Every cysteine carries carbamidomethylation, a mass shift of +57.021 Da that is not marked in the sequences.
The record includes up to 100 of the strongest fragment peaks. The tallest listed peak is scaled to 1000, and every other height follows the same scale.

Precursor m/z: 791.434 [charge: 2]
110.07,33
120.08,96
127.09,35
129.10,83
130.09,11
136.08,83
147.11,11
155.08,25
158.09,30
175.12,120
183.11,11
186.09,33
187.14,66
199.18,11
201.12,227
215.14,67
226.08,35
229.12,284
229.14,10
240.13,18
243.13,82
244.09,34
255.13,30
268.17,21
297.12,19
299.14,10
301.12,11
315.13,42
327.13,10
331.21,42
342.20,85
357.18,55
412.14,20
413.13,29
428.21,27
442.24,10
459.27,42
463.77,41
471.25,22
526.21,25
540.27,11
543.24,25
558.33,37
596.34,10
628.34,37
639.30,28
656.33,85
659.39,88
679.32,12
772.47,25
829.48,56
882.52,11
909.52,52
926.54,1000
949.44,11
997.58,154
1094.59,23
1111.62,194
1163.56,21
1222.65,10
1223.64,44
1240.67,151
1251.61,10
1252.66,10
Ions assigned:
ion	m/z
y1 +R	175.12
y3 +GV	331.21
y4 +Q	459.27
y5 +V	558.33
y6 +T	659.39
y7 +L	772.47
y8 +G	829.48
y9 +P	926.54
y9++	463.77
y10 +A	997.58
y11 +N	1111.62
y12 +E	1240.67
b2 +DL	229.12
b3 +I	342.20
b4 +E	471.25
b6 +NA	656.33
y1-NH3	158.09
y4-NH3	442.24
y9-NH3	909.52
y11-NH3	1094.59
y12-H2O	1222.65
y12-NH3	1223.64
b6-NH3	639.30
a2	201.12
int PG-CO	127.09
int PG	155.08
int NA	186.09
int LT-CO	187.14
int LT	215.14
int EN-H2O	226.08
int IE	243.13
int EN	244.09
int PGL	268.17
int ENA-H2O	297.12
int ENA	315.13
int IEN	357.18
int IENA	428.21
int PGLTVQ	596.34
First choice: DLIENAPGLTVQGVR
Assignment confidence: 0.99
Modifications: none | Intensity explained: 84% | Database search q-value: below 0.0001 | Source protein: Band 7 domain-containing protein (DPMN_035263, A0A9D4M980) | Protein's organism: Dreissena polymorpha | Residues the ladder does not order: D1-L2, G13-V14

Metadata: Sample species: Dreissena polymorpha. Proteins were digested with trypsin. The peptides were measured on Q Exactive HF.